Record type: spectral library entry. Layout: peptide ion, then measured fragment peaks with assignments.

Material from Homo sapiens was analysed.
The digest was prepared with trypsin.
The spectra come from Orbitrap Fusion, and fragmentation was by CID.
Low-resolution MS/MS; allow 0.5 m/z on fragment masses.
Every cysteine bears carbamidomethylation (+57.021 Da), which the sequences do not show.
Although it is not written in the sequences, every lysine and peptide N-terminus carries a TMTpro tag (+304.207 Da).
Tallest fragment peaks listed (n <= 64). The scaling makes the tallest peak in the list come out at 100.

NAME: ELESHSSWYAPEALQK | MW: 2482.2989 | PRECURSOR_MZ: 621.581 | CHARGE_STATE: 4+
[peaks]
[281.3, 9%]
[290.2, 10%] [y2^2]
[298.2, 6%]
[346.7, 6%]
[450.3, 6%]
[451.3, 58%] [y1]
[452.3, 10%] [y1+i]
[482.0, 8%]
[495.5, 8%]
[508.4, 6%]
[509.8, 5%]
[517.2, 9%]
[522.1, 5%]
[531.8, 7%]
[539.4, 9%]
[541.5, 9%]
[562.3, 8%]
[574.6, 22%] [y12^3]
[578.5, 5%]
[579.4, 45%] [y2]
[580.4, 12%] [y2+i]
[581.6, 6%]
[592.0, 6%]
[597.7, 29%]
[598.4, 52%]
[599.5, 9%]
[601.0, 5%]
[604.2, 10%]
[605.5, 10%]
[606.5, 6%]
[608.4, 14%]
[611.0, 7%]
[612.5, 20%] [y8^2]
[613.4, 11%]
[614.3, 7%]
[635.8, 28%]
[636.5, 6%]
[641.3, 5%]
[646.6, 7%]
[659.6, 7%]
[663.5, 5%]
[670.5, 6%]
[678.7, 13%]
[690.0, 6%]
[695.9, 5%]
[709.0, 6%]
[709.9, 5%]
[712.7, 7%]
[714.7, 9%]
[722.5, 5%]
[747.8, 38%] [b10^2]
[748.4, 41%]
[749.4, 6%]
[752.7, 6%]
[760.8, 5%]
[761.7, 22%]
[811.7, 6%]
[861.1, 28%] [y12^2 or b12^2]
[862.1, 6%]
[895.7, 6%]
[896.8, 100%] [b13^2]
[897.5, 21%]
[953.2, 25%] [b14^2]
[954.0, 7%]
//
Reliability: 99%

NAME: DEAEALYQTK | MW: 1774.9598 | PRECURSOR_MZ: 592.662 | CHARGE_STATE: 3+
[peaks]
[338.2, 7%]
[340.6, 6%]
[355.1, 11%]
[398.0, 8%]
[404.4, 9%]
[410.7, 12%] [b5^2]
[413.3, 12%]
[450.4, 7%]
[451.3, 70%] [y1]
[452.3, 11%] [y1+i]
[459.3, 10%]
[467.3, 35%] [b6^2]
[470.5, 8%]
[479.3, 8%]
[519.0, 7%]
[522.5, 7%]
[526.0, 100%]
[527.0, 6%]
[534.8, 8%]
[538.8, 8%]
[540.6, 6%]
[543.8, 7%]
[548.7, 46%] [b7^2]
[549.4, 17%] [b2]
[550.2, 9%]
[552.4, 26%] [y2]
[553.6, 8%] [y2+i]
[557.9, 11%]
[559.1, 6%]
[560.4, 16%]
[563.8, 6%]
[565.5, 8%]
[566.4, 7%]
[569.0, 6%]
[570.4, 14%]
[572.3, 7%]
[574.7, 16%]
[575.6, 14%]
[576.7, 10%]
[577.4, 8%]
[579.4, 11%]
[580.6, 43%]
[581.4, 42%]
[583.5, 39%]
[584.4, 19%]
[586.6, 42%] [precursor-H2O^3]
[598.2, 8%]
[606.9, 6%]
[612.7, 6%]
[639.7, 8%]
[654.5, 9%] [b9-H2O^2]
[661.3, 7%]
[662.6, 19%]
[663.4, 78%] [b9^2]
[664.2, 6%]
[680.5, 16%] [y3]
[800.8, 6%]
[820.3, 9%]
[933.4, 19%] [b6]
[934.4, 6%] [b6+i]
[1009.4, 6%]
[1027.6, 7%] [y6]
[1032.6, 11%]
[1096.6, 8%] [b7]
//
Reliability: 99%

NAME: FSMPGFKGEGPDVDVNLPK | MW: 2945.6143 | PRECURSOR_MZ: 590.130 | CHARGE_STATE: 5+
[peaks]
[274.7, 57%] [y2^2]
[367.9, 16%]
[412.7, 4%]
[434.3, 5%] [y1-NH3]
[451.3, 8%] [y1]
[453.4, 5%]
[461.0, 7%]
[468.8, 48%]
[472.5, 5%]
[486.5, 16%]
[487.8, 17%]
[489.4, 8%]
[530.9, 49%]
[531.9, 5%]
[539.4, 9%] [b2]
[544.0, 7%]
[547.4, 4%]
[548.4, 100%] [y2]
[549.7, 85%]
[570.4, 5%]
[577.4, 10%]
[578.0, 12%]
[600.9, 41%]
[601.7, 5%]
[649.0, 10%]
[651.1, 37%] [y9^2]
[652.0, 12%]
[653.6, 16%]
[659.8, 8%]
[670.4, 31%] [b3]
[671.3, 10%] [b3+i]
[672.3, 4%]
[679.6, 36%] [y10^2]
[680.4, 9%]
[684.6, 5%]
[691.8, 7%]
[697.3, 4%]
[702.5, 37%] [b7^2]
[703.5, 11%]
[715.5, 5%]
[724.7, 5%]
[725.3, 9%]
[731.1, 5%] [b8^2]
[732.0, 4%]
[753.5, 5%]
[756.9, 8%]
[760.0, 8%] [y16^3]
[762.8, 16%]
[763.5, 15%] [y12-H2O^2]
[769.5, 5%]
[772.6, 20%] [y12^2]
[794.6, 6%]
[795.5, 27%] [b9^2]
[796.5, 8%]
[800.6, 94%]
[801.4, 25%]
[808.9, 12%]
[809.7, 7%]
[810.4, 5%]
[824.2, 26%] [b10^2]
[825.0, 9%]
[865.6, 6%]
[883.3, 5%]
[979.7, 6%]
//
Reliability: 99%

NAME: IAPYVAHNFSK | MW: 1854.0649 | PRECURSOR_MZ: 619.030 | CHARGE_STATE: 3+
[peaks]
[252.1, 6%]
[418.3, 8%] [b1]
[424.8, 13%] [b5^2]
[451.4, 30%] [y1]
[460.3, 12%]
[468.8, 32%] [y5^2]
[469.5, 10%]
[489.3, 11%] [b2]
[504.3, 12%] [y6^2]
[515.1, 20%]
[528.8, 49%] [b7^2]
[529.5, 9%]
[537.2, 8%]
[538.3, 63%] [y2]
[539.4, 7%] [y2+i]
[553.8, 8%] [y7^2]
[556.5, 6%]
[571.8, 11%]
[581.2, 13%]
[582.8, 8%]
[585.9, 85%] [b8^2]
[586.5, 42%] [b3]
[593.4, 7%]
[596.7, 6%]
[601.3, 9%]
[602.6, 10%]
[603.4, 15%]
[607.6, 29%]
[608.5, 9%]
[609.8, 7%]
[611.9, 7%]
[613.4, 100%] [precursor-H2O^3]
[631.6, 7%]
[645.2, 8%]
[657.7, 7%]
[659.3, 44%] [b9^2]
[660.0, 28%]
[667.0, 10%]
[667.7, 10%]
[684.1, 12%] [y9^2]
[685.4, 61%] [y3]
[686.6, 21%] [y3+i]
[694.7, 10%]
[702.2, 7%]
[703.0, 30%] [b10^2]
[707.6, 7%]
[712.0, 6%]
[719.0, 8%]
[719.9, 8%]
[749.6, 24%] [b4]
[771.9, 9%]
[799.5, 64%] [y4]
[800.6, 25%] [y4+i]
[813.1, 8%]
[841.3, 12%]
[842.2, 7%]
[847.9, 16%]
[848.8, 51%]
[849.8, 57%]
[850.7, 75%]
[851.5, 10%]
[919.6, 60%] [b6]
[920.7, 22%] [b6+i]
[936.7, 8%] [y5]
//
Reliability: 99%

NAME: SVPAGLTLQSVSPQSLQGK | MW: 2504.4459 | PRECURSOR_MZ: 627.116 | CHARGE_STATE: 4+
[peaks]
[318.6, 12%]
[399.8, 12%]
[415.5, 7%]
[451.3, 30%] [y1]
[456.6, 23%]
[457.3, 8%]
[465.9, 31%] [b7^2]
[491.3, 11%] [b2]
[495.3, 9%]
[507.4, 10%]
[508.4, 82%] [y2]
[509.5, 11%] [y2+i]
[513.4, 100%]
[514.4, 10%]
[522.3, 24%]
[523.0, 13%]
[531.4, 47%] [y7^2]
[532.4, 9%]
[541.0, 11%]
[548.3, 7%]
[553.9, 6%]
[574.7, 73%] [y8^2]
[575.5, 20%]
[580.5, 11%]
[586.6, 19%] [b9^2]
[592.0, 8%]
[603.1, 9%]
[605.8, 24%]
[606.7, 13%]
[612.4, 42%]
[614.2, 8%]
[615.2, 13%]
[616.7, 12%]
[618.3, 62%] [y3-H2O]
[619.4, 7%]
[621.4, 15%]
[636.4, 21%] [y3]
[641.3, 7%] [b4-H2O]
[658.9, 8%] [y10-H2O^2]
[667.0, 15%]
[668.0, 42%] [y10^2]
[668.8, 8%]
[670.5, 66%] [b11-H2O^2]
[671.5, 15%]
[678.5, 6%]
[679.7, 21%] [b11^2]
[681.5, 7%]
[685.8, 10%]
[714.3, 17%]
[723.0, 35%] [b12^2]
[723.9, 12%]
[732.1, 71%] [y11^2]
[733.0, 15%]
[740.4, 7%]
[778.7, 8%]
[779.5, 8%]
[798.5, 8%]
[828.4, 6%]
[829.5, 13%] [b6]
[861.2, 6%]
[870.1, 13%] [b15-H2O^2]
[879.3, 13%] [b15^2]
[926.9, 13%]
[930.6, 9%] [b7]
//
Reliability: 99%

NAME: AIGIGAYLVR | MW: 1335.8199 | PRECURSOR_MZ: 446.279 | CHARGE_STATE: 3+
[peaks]
[136.0, 5%] [imm(Y)]
[175.1, 5%] [y1]
[207.1, 1%]
[273.6, 2%]
[274.2, 37%] [y2]
[275.5, 14%]
[276.2, 3%]
[292.1, 2%]
[311.3, 10%] [y5^2]
[316.3, 10%]
[329.6, 3%]
[330.3, 52%]
[331.2, 1%]
[339.8, 70%] [y6^2]
[340.8, 2%]
[358.8, 88%] [b5^2]
[359.9, 2%]
[376.2, 2%] [b1]
[387.3, 37%] [y3]
[388.2, 7%] [y3+i]
[393.5, 7%]
[394.4, 100%] [b6^2]
[395.4, 3%]
[396.4, 11%] [y7^2]
[405.2, 1%]
[424.9, 8%] [y8^2]
[430.1, 7%]
[440.4, 24%] [precursor-H2O^3]
[441.0, 1%]
[461.9, 2%]
[475.1, 5%]
[475.9, 48%] [b7^2]
[489.4, 9%] [b2]
[490.4, 1%] [b2+i]
[531.7, 5%]
[532.5, 63%] [b8^2]
[533.4, 2%]
[545.3, 3%]
[546.3, 52%] [b3]
[547.4, 12%] [b3+i]
[548.4, 1%]
[550.3, 68%] [y4]
[551.3, 16%] [y4+i]
[552.3, 2%]
[582.0, 22%] [b9^2]
[621.4, 20%] [y5]
[622.4, 6%] [y5+i]
[658.5, 3%]
[659.4, 39%] [b4]
[660.4, 9%] [b4+i]
[678.4, 64%] [y6]
[679.4, 24%] [y6+i]
[680.4, 2%]
[715.7, 1%]
[716.5, 12%] [b5]
[717.4, 5%] [b5+i]
[787.5, 12%] [b6]
[788.5, 5%] [b6+i]
//
Reliability: 99%